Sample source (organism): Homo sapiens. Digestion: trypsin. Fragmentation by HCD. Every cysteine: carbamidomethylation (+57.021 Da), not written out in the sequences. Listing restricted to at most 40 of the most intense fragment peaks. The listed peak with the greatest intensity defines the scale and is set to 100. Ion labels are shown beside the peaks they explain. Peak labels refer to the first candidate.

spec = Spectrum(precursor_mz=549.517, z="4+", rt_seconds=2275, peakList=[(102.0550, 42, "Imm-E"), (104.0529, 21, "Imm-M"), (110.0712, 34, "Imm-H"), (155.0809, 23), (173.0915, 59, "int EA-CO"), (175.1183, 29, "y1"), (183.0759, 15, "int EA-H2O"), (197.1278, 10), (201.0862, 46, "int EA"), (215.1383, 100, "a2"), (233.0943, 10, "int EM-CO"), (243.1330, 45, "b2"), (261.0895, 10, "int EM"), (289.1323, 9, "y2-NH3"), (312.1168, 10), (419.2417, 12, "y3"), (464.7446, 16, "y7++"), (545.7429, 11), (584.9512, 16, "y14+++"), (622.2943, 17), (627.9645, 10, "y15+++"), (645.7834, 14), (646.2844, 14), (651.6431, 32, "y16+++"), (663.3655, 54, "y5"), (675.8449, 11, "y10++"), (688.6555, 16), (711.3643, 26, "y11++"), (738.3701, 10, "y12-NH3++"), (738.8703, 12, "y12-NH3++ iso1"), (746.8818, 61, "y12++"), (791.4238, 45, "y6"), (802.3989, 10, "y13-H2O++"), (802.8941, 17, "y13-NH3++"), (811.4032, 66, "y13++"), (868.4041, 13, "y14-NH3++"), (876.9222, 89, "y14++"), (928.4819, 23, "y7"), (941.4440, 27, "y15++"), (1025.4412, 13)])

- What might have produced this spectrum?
  LEAEMEAARHEHQLMLMR - 99%

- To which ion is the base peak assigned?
  The ion observed at m/z 215.1383 is a2. It represents the first 2 residues (LE), charge 1+, minus CO.

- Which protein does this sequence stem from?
  Paraspeckle component 1 (PSPC1, Q8WXF1), residues 304 to 321.

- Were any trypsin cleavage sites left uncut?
  Yes; the enzyme missed 1, after R9.

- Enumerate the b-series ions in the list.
  b2.